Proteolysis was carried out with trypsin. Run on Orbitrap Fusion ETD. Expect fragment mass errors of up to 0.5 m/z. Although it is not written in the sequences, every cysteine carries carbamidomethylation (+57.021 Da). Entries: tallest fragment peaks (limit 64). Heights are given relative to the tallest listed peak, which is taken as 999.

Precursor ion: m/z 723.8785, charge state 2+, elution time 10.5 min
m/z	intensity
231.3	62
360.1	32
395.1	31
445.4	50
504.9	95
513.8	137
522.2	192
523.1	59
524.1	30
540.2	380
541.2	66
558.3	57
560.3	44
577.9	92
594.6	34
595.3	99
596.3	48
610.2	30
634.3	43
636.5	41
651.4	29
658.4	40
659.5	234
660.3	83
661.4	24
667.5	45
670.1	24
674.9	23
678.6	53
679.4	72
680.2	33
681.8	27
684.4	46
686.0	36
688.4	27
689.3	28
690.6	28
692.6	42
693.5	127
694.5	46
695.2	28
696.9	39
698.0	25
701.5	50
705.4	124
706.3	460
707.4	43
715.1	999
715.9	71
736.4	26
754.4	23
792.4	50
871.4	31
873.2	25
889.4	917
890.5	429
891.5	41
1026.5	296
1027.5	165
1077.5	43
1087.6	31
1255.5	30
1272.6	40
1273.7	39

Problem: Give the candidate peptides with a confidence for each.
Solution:
1) EYKHPVGFEGKR (very strong)

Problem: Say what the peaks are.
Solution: y3 at 360.1, y9-H2O^2 at 504.9, y9^2 at 513.8, b4-H2O at 540.2, b4 at 558.3, y10^2 at 577.9, y11^2 at 659.5, y6 at 693.5, y6 iso1 at 694.5, precursor-H2O^2 at 715.1, b6-H2O at 736.4, b6 at 754.4, y7 at 792.4, y8-H2O at 871.4, y8 at 889.4, y8 iso1 at 890.5, y9 at 1026.5, y9 iso1 at 1027.5, b9 at 1087.6, b11-NH3 at 1255.5, b11 at 1272.6, b11 iso1 at 1273.7

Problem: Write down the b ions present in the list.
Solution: b4, b6, b9 and b11.

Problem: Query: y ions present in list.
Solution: y3, y6, y7, y8, y9, y10 and y11.